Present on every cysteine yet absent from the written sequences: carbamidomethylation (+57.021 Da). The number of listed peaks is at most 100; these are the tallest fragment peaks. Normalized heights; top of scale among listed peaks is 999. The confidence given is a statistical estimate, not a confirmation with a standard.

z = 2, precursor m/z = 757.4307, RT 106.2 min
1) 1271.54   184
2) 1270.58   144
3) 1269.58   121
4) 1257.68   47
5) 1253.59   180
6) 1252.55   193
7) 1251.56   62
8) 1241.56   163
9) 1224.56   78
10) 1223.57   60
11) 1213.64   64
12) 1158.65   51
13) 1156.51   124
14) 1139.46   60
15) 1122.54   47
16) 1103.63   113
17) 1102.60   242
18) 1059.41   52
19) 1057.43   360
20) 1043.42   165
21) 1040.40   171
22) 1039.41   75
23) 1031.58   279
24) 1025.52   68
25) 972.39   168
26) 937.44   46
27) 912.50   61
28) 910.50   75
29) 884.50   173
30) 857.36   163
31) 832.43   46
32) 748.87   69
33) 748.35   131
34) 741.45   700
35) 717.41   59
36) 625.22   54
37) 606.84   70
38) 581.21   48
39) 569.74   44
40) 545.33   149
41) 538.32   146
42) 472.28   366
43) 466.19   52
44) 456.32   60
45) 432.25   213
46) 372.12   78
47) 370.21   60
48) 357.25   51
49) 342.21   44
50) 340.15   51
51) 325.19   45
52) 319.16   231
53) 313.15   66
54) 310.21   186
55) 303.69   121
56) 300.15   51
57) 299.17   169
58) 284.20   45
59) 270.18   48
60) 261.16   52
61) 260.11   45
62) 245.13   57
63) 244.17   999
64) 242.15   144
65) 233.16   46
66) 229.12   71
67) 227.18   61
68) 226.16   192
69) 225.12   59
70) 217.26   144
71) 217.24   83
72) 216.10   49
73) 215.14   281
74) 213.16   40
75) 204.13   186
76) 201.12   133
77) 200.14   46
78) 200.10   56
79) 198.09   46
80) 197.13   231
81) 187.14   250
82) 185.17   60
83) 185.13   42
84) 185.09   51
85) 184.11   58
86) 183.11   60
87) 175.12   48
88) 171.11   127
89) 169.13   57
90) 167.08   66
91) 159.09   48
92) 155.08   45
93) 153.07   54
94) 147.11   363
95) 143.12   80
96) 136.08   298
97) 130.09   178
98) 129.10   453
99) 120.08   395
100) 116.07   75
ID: LGIQAFE(+14.02)PVLIDGK
Estimated confidence: 0.90
Could also be: none in contention
Mods: methylation on E7; Formula: C71H116N16O20; Intensity explained: 34%; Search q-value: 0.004; Organism: Streptococcus mutans; Observed mass: 1512.847 Da
Peak annotations:
120.08 → Imm-F
129.10 → y1-H2O
130.09 → y1-NH3
143.12 → a2
147.11 → y1
171.11 → b2
204.13 → y2
284.20 → b3
299.17 → int(GIQ)
310.21 → int(PVL)
319.16 → y3
370.21 → int(GIQA)
432.25 → y4
538.32 → int(PVLID)
545.33 → y5
606.84 → y11-H2O++
741.45 → y7
884.50 → y8
1031.58 → y9
1102.60 → y10
1213.64 → y11-NH3

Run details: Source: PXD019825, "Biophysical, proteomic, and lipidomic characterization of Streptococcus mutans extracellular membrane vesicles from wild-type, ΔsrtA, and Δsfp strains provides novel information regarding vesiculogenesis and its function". The sample material stems from Streptococcus mutans serotype C. Sample conditions: material: cytoplasmic membrane; medium: Terleckyj defined medium; genotype: wild type. Proteolysis was carried out with trypsin. Source instrument: Q Exactive HF.